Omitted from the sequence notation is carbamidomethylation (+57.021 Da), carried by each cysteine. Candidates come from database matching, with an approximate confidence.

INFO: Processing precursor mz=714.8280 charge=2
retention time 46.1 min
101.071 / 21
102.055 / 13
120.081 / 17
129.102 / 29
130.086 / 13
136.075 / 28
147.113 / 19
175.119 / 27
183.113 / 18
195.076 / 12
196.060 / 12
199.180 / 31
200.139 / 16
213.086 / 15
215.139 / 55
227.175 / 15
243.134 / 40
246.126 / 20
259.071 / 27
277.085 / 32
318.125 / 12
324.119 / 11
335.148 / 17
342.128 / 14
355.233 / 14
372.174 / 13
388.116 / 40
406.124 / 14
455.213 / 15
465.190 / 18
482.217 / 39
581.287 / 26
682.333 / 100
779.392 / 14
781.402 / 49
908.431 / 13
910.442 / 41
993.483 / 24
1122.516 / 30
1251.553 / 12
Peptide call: IEEM[Oxidation]EVTVFCR (99%)
Precursor mass error: -0.7 ppm
Matched intensity: 64%
Bonds covered: 9 of 10
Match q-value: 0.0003
From protein: Uncharacterized protein (PTTT1_LOCUS41998, A0A8J9SC95)
Position in protein: 93-103
Taxon: Phaeodactylum tricornutum
Order not fixed by the main ion series: I1-E2
Peak labels: 175.119 y1 +R; 335.148 y2 +C; 482.217 y3 +F; 581.287 y4 +V; 682.333 y5 +T; 781.402 y6 +V; 910.442 y7 +E; 243.134 b2 +IE; 372.174 b3 +E; 318.125 y2-NH3; 465.190 y3-NH3; 993.483 y8-CH4SO; 1122.516 y9-CH4SO; 455.213 b4-CH4SO; 215.139 a2; 277.085 int(EM[Oxidation]); 388.116 int(EEM[Oxidation]-H2O); 406.124 int(EEM[Oxidation]); 102.055 Imm-E; 120.081 Imm-F

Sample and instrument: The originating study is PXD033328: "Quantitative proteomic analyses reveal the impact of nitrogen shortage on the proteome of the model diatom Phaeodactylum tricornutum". Sample organism: Phaeodactylum tricornutum. Recorded for this sample: strain: Pt1 CCMP2561; material: cells; time: 7 days. For digestion, trypsin was used. Which instrument and fragmentation? Q Exactive HF and HCD.